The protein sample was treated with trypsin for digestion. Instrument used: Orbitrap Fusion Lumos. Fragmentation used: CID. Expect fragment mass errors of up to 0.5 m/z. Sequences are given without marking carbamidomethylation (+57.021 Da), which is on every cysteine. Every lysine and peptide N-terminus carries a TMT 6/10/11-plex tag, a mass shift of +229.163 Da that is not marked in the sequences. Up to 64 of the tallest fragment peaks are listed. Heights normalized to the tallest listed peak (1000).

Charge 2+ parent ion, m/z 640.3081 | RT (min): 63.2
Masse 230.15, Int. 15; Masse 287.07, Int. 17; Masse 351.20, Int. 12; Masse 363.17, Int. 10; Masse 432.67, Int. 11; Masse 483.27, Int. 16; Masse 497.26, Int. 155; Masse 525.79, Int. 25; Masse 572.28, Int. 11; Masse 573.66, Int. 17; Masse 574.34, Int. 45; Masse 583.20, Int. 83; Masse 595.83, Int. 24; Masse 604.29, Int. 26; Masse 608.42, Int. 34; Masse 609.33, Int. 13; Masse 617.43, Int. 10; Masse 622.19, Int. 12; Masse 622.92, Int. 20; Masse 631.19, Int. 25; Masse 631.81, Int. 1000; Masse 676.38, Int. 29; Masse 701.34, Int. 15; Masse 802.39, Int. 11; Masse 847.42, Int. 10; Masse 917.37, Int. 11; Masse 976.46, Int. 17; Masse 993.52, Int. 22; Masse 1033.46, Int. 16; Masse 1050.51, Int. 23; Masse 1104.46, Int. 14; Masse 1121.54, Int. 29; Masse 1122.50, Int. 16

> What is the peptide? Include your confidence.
{"GREEYEGPN": "probable, 90%", "RGEEYEGPN": "unlikely, 10%"}
The order of two neighbouring residues is in doubt.

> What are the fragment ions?
230.15 → y2
497.26 → y8++ or b6++
525.79 → b7++
574.34 → b8++
631.19 → precursor-H2O++
701.34 → b4
1050.51 → b7